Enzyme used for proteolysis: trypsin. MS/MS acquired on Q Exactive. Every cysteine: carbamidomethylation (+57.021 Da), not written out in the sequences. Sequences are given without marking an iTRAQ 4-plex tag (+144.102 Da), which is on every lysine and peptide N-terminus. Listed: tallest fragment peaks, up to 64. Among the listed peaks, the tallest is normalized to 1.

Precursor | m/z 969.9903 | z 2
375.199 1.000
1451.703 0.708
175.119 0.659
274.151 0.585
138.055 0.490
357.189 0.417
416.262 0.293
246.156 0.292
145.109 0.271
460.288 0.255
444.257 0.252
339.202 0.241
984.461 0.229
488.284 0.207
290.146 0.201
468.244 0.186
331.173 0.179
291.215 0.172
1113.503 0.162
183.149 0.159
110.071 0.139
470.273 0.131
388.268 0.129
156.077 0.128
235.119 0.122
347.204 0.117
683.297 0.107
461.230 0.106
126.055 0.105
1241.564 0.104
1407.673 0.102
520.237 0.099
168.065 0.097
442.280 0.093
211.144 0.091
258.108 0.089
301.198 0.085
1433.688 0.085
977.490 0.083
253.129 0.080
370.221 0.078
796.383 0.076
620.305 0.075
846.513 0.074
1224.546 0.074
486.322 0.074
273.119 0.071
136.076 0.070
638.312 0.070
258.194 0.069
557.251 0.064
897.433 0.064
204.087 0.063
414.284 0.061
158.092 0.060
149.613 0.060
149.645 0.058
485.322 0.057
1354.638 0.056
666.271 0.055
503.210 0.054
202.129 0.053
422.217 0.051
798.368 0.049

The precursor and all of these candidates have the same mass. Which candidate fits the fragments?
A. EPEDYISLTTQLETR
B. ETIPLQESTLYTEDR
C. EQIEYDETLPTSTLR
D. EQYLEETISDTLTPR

B
How many b and y ions match? 2 for A, 15 for B, 2 for C and 2 for D.

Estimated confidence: 0.99
Annotated peaks:
175.119: y1
290.146: y2
520.237: y4
683.297: y5
796.383: y6
897.433: y7
984.461: y8
1113.503: y9
557.251: y9++
1241.564: y10
1354.638: y11
1451.703: y12
274.151: b1
375.199: b2
488.284: b3
158.092: y1-NH3
273.119: y2-NH3
503.210: y4-NH3
666.271: y5-NH3
1224.546: y10-NH3
1433.688: y12-H2O
357.189: b2-H2O
470.273: b3-H2O
246.156: a1
347.204: a2
460.288: a3
183.149: int(IP-CO)
211.144: int(IP)
258.108: int(QE)
339.202: int(PLQ)
468.244: int(PLQE)
136.076: imm(Y)
145.109: intact tag